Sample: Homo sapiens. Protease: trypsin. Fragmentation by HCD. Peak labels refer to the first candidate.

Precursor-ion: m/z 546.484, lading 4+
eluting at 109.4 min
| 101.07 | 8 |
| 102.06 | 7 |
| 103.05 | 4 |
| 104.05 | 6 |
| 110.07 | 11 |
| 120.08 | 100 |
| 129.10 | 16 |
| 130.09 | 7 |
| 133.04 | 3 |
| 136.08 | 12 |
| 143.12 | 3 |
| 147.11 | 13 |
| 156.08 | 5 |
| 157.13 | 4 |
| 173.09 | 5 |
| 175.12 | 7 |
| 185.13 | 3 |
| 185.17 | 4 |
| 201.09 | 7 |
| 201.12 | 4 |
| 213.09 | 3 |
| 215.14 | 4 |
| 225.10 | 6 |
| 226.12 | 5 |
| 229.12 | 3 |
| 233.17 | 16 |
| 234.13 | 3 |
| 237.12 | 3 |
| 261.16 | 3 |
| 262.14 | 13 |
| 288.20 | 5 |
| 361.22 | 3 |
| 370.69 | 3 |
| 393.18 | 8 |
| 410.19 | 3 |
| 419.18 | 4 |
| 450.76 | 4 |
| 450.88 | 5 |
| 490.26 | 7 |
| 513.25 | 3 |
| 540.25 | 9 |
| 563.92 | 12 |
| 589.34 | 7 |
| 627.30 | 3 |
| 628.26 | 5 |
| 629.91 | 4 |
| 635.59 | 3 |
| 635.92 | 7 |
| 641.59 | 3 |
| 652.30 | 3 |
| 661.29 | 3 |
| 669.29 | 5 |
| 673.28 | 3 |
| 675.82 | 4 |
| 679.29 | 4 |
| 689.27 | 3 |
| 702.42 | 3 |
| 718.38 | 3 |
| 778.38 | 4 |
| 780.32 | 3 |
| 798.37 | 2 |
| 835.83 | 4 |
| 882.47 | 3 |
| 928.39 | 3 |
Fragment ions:
  147.11 y1
  262.14 y2
  393.18 y3
  540.25 y4
  669.29 y5
  928.39 y7
  835.83 y13(2+)
  641.59 y15(3+)
  261.16 b2
  513.25 b4
  628.26 b10(2+)
  419.18 b10(3+)
  129.10 y1-H2O
  130.09 y1-NH3
  780.32 y6-NH3
  233.17 a2
  201.12 int LN(+0.98)-CO
  225.10 int HS
  229.12 int LN(+0.98)
  101.07 Imm-Q
  102.06 Imm-E
  104.05 Imm-M
  110.07 Imm-H
  120.08 Imm-F
  133.04 Imm-C(cam)
Interpretation: FLN(+0.98)HSTEHQC(+57.02)MQEFMDK (almost certain, 98%)
PTMs: deamidation on N3 and carbamidomethylation on C10 | Explained intensity: 61% | Bonds covered: 8 of 16 | Source protein: Histamine N-methyltransferase (HNMT, P50135) | Organism: Homo sapiens | Observed mass: 2181.907 Da